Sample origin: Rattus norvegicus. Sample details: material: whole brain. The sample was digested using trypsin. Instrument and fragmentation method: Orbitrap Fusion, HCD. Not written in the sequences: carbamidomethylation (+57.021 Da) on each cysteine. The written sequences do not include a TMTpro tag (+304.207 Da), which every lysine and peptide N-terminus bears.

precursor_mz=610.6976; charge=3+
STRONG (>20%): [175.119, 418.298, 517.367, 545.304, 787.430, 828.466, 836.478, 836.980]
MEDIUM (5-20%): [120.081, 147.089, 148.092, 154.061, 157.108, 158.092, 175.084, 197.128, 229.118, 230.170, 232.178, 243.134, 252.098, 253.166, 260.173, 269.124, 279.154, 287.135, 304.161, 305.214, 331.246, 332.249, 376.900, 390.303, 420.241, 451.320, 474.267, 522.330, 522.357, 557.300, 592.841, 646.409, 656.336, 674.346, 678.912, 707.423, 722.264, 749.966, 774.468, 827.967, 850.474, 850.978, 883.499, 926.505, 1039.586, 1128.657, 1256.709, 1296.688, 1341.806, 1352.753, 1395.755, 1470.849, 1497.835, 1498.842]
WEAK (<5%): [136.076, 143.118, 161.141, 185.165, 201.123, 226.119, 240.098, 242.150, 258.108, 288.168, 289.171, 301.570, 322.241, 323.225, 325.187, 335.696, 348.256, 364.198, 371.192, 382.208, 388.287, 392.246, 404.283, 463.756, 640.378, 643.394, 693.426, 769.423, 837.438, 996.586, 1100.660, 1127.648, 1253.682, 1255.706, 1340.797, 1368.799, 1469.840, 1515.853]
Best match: LVEQLRIEAGIER (confidence 0.99)
Calculated monoisotopic mass: 1829.0695 Da
Explained intensity: 43%
Cleavages seen: 11 of 12
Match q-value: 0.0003
Protein match: Guanine nucleotide-binding protein G(I)/G(S)/G(O) subunit gamma-7 (Gng7, P43425)
Residues: 13-25
Protein's organism: Rattus norvegicus
Precursor neutral mass: 1829.071 Da
Order not shown by the fragments: L5-R6
Peak identities:
175.119: y1 +R
304.161: y2 +E
474.267: y4 +GI
545.304: y5 +A
674.346: y6 +E
787.430: y7 +I
592.841: y10^2+ +QLR
418.298: b1 +L
517.367: b2 +V
646.409: b3 +E
774.468: b4 +Q
522.330: b6^2+ +LR
643.394: b8^2+ +IE
678.912: b9^2+ +A
707.423: b10^2+ +G
157.108: y1-H2O
158.092: y1-NH3
287.135: y2-NH3
656.336: y6-H2O
769.423: y7-H2O
926.505: y8-NH3
463.756: y8-NH3^2+
1039.586: y9-NH3
1296.688: y11-NH3
1395.755: y12-NH3
390.303: a1
240.098: int(EAG-H2O)
242.150: int(AGI)
258.108: int(EAG)
371.192: int(EQL)
305.214: tag ion